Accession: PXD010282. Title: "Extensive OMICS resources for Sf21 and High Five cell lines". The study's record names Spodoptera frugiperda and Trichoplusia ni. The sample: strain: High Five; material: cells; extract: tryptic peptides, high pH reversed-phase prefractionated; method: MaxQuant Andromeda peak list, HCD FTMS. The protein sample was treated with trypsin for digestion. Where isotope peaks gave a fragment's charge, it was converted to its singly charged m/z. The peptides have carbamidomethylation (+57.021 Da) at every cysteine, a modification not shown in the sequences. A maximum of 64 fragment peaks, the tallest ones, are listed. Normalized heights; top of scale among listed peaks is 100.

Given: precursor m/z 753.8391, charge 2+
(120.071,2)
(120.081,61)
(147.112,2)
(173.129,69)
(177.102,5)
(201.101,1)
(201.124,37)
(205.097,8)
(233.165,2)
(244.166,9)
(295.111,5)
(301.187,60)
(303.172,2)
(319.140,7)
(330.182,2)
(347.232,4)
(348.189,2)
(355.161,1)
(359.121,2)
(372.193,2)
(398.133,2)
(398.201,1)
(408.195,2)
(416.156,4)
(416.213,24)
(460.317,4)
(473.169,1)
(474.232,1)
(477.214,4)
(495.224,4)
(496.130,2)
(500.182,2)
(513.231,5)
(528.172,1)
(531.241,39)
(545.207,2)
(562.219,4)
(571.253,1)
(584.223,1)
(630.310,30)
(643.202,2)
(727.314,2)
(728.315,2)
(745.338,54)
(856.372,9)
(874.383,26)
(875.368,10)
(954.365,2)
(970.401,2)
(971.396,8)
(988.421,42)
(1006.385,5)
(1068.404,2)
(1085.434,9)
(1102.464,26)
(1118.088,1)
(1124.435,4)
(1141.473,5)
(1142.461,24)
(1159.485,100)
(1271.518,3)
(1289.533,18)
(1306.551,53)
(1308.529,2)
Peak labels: y1 147.112 | y2 244.166 | y3 301.187 | y4 416.213 | y5 531.241 | y6 630.310 | y7 745.338 | y8 874.383 | y9 988.421 | y10 1102.464 | y11 1159.485 | y12 1306.551 | b2 201.124 | b3 348.189 | y4-H2O 398.201 | y5-H2O 513.231 | y7-NH3 728.315 | y8-H2O 856.372 | y9-NH3 971.396 | y10-NH3 1085.434 | y11-H2O 1141.473 | y11-NH3 1142.461 | y12-NH3 1289.533 | b3-H2O 330.182 | a2 173.129 | internal FG-CO 177.102 | internal FG 205.097 | internal FGN 319.140 | internal NED 359.121 | F immonium 120.081
Best hit: SLFGNNEDVDDGPK
Confidence: 0.99
Also possible: n/a
Molecular formula: C63H95N17O26; Theoretical neutral mass: 1505.6634 Da; Matched intensity: 89%; Bonds covered: 12 of 13; From protein: Probable RNA-binding protein CG14230 (LOC113495090, A0A7E5VMD2); Protein's organism: Trichoplusia ni